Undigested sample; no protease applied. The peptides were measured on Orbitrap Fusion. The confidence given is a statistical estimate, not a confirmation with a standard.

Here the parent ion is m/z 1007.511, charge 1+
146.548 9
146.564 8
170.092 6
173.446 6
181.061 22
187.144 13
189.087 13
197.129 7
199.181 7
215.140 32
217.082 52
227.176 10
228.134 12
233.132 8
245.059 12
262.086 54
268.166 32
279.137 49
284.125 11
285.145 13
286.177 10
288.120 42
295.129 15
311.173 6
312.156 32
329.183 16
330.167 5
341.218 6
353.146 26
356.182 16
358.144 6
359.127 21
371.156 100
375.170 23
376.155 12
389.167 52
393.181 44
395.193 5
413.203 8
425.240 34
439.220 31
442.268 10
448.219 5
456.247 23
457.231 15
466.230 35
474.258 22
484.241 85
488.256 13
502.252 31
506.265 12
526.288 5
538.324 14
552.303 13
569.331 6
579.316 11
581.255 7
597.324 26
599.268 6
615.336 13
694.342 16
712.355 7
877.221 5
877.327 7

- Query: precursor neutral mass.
  Take the m/z, subtract 1.00728, multiply what remains by 1, and you get 1006.504 Da.

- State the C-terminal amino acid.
  L/I, leucine or isoleucine.

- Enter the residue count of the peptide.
  Residues: 9.

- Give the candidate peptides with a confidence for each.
    SEATLLNM[+15.9949]L (confidence 99%)

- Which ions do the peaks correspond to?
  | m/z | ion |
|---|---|
| 189.087 | a(2) |
| 199.181 | int. LL-28 |
| 215.140 | y(2)-64 |
| 217.082 | b(2) |
| 227.176 | int. LL |
| 228.134 | int. LN |
| 262.086 | int. NM[+15.9949] |
| 268.166 | int. ATL-18 |
| 279.137 | y(2) |
| 286.177 | int. ATL |
| 288.120 | b(3) |
| 329.183 | y(3)-64 |
| 341.218 | int. LLN |
| 371.156 | b(4)-18 |
| 375.170 | y(3)-18 |
| 389.167 | b(4) |
| 393.181 | y(3) |
| 442.268 | y(4)-64 |
| 474.258 | a(5) |
| 484.241 | b(5)-18 |
| 488.256 | y(4)-18 |
| 502.252 | b(5) |
| 506.265 | y(4) |
| 597.324 | b(6)-18 |
| 615.336 | b(6) |
| 712.355 | b(7)-17 |

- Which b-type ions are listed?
  b2, b3, b4, b5 and b6.

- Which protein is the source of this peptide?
  Putative ribosomal protein uL10-like (RPLP0P6, Q8NHW5), residues 170 to 178 (other genes whose proteins hold it: 1).

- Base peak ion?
  It is b(4)-18 at m/z 371.156: the first 4 residues (SEAT), charge 1+ after loss of water.